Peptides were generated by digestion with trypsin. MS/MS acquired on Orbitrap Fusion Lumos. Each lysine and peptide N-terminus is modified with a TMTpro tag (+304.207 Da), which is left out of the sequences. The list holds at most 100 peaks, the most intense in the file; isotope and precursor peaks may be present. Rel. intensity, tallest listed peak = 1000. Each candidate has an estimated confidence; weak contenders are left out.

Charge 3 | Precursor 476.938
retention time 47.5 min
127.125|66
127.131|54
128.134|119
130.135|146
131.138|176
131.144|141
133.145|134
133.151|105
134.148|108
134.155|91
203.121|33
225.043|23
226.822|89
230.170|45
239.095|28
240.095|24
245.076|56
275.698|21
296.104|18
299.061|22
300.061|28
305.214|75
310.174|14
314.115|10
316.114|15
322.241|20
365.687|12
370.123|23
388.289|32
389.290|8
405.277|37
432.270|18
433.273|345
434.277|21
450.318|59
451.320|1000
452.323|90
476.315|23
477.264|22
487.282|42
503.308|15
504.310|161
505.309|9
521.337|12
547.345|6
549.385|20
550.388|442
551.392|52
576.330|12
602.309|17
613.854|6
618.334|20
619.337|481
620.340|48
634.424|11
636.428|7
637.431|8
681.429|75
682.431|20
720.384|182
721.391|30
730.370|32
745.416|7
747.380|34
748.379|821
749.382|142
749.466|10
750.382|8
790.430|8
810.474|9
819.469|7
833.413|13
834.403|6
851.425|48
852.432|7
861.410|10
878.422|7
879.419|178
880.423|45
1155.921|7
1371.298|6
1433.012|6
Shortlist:
  QADEMVK 99%
Modifications: only the fixed ones | Monoisotopic mass: 1427.7939 Da | Intensity explained: 88% | Bonds covered: 6 of 6 | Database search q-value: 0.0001
Fragment ions: 451.320 (y1); 550.388 (y2); 275.698 (y2 2+); 681.429 (y3); 810.474 (y4); 433.273 (b1); 504.310 (b2); 619.337 (b3); 748.379 (b4); 879.419 (b5); 487.282 (b2-NH3); 602.309 (b3-NH3); 730.370 (b4-H2O); 861.410 (b5-H2O); 405.277 (a1); 720.384 (a4); 851.425 (a5); 245.076 (internal DE); 316.114 (internal ADE); 305.214 (intact tag); 127.125 (reporter); 127.131 (reporter); 128.134 (reporter); 130.135 (reporter); 131.138 (reporter); 131.144 (reporter); 133.145 (reporter); 133.151 (reporter); 134.148 (reporter); 134.155 (reporter); 434.277 (b1 M+1); 452.323 (y1 M+1); 505.309 (b2 M+1); 551.392 (y2 M+1); 620.340 (b3 M+1); 682.431 (y3 M+1); 721.391 (a4 M+1); 749.382 (b4 M+1); 750.382 (b4 M+2); 852.432 (a5 M+1); 880.423 (b5 M+1)